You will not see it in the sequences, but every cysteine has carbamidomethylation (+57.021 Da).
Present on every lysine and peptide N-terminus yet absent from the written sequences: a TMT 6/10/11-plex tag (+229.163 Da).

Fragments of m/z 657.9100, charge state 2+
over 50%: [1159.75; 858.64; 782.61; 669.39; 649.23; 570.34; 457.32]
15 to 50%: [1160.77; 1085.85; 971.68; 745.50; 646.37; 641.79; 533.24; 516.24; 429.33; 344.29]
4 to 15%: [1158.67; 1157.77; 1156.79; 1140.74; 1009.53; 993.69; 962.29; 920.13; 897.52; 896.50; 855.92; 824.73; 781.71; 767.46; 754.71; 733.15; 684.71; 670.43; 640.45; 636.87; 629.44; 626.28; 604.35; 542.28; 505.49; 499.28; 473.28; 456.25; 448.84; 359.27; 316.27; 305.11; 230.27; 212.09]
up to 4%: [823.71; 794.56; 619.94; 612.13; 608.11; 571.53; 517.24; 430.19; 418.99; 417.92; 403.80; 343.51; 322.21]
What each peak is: 322.21 -> y2; 533.24 -> y4; 646.37 -> y5; 745.50 -> y6; 858.64 -> y7; 971.68 -> y8; 344.29 -> b1; 457.32 -> b2; 570.34 -> b3; 669.39 -> b4; 782.61 -> b5; 993.69 -> b7; 1140.74 -> b8; 516.24 -> y4-NH3; 629.44 -> y5-NH3; 316.27 -> a1; 429.33 -> a2; 649.23 -> p-H2O++; 517.24 -> y4-NH3 isotope; 571.53 -> b3 isotope; 670.43 -> b4 isotope
Best match: NILVLPNFR
Posterior probability: 99%
Could also be: none
PTMs: only the fixed ones
Monoisotopic mass: 1313.8022 Da
Precursor error: +2.4 ppm
Explained intensity: 69%
Bond coverage: 7 of 8
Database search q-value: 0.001
Source protein: E3 ubiquitin-protein ligase HERC2 (PAPYR_6903, A0ABQ8UH86)
Location: 106-114
Species: Paratrimastix pyriformis
Measured neutral mass: 1313.805 Da
Order taken from the database: P6-N7

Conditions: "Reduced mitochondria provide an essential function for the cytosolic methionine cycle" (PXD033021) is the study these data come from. Organism: Paratrimastix pyriformis. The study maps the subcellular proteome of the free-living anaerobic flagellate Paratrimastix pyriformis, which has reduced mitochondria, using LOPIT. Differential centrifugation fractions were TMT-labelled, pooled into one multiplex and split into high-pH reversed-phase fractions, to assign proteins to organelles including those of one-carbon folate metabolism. Conditions of this sample: material: cells; tmt channels: differential centrifugation subcellular fractions (LOPIT). Protein digestion was performed with trypsin. The fragmentation method was CID, and the measurements were made on Orbitrap Fusion. Fragments were measured at unit resolution, so match them within 0.5 m/z.